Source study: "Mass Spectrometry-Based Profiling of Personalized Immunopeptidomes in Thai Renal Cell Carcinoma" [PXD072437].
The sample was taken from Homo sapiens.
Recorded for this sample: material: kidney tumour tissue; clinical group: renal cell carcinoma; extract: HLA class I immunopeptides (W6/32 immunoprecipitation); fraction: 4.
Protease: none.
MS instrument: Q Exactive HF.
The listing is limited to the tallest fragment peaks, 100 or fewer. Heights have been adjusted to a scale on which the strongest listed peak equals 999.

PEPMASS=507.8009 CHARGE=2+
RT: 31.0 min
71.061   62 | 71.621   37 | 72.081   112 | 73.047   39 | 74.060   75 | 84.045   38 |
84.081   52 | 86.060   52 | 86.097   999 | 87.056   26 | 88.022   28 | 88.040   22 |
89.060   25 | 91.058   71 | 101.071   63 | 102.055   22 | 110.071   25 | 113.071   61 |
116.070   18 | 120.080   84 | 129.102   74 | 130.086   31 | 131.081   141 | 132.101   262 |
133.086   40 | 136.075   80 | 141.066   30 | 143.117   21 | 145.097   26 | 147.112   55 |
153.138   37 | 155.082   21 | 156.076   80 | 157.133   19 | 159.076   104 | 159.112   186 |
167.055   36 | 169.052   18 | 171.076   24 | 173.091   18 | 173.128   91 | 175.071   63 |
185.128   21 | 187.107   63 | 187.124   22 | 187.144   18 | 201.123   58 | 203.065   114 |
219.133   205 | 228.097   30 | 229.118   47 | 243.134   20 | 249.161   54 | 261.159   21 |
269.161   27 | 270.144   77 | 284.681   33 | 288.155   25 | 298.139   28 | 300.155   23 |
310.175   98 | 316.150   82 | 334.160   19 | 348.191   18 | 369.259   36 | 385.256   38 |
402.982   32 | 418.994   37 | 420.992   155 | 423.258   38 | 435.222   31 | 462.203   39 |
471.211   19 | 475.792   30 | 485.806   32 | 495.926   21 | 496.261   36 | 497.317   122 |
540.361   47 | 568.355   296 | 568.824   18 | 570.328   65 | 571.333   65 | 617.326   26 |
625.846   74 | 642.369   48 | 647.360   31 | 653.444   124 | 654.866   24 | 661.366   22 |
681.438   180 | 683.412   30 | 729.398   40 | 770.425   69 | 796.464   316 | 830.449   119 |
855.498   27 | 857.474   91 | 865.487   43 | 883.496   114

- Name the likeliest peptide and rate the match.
  RVLQAIDSI
Chance of being right: 99%

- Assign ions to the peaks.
  72.081: imm. V
84.045: imm. Q-NH3
86.097: imm. L/I
88.040: imm. D
101.071: imm. Q
132.101: y1
157.133: int(AI-CO)
175.071: int(DS-CO)
185.128: int(AI)
201.123: y2-H2O
203.065: int(DS)
219.133: y2
229.118: int(ID)
249.161: b4^2
284.681: b5^2
300.155: int(AID)
316.150: y3-H2O
334.160: y3
369.259: b3
497.317: b4
540.361: a5
568.355: b5
653.444: a6
681.438: b6
796.464: b7
855.498: a8
865.487: b8-H2O
883.496: b8

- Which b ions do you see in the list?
  b3, b4, b5, b6, b7 and b8.

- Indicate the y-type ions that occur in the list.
  y1, y2 and y3.

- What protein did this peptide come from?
  Disco-interacting protein 2 homolog A (DIP2A, Q14689), residues 876 to 884 (not unique: other genes encoding it, 2).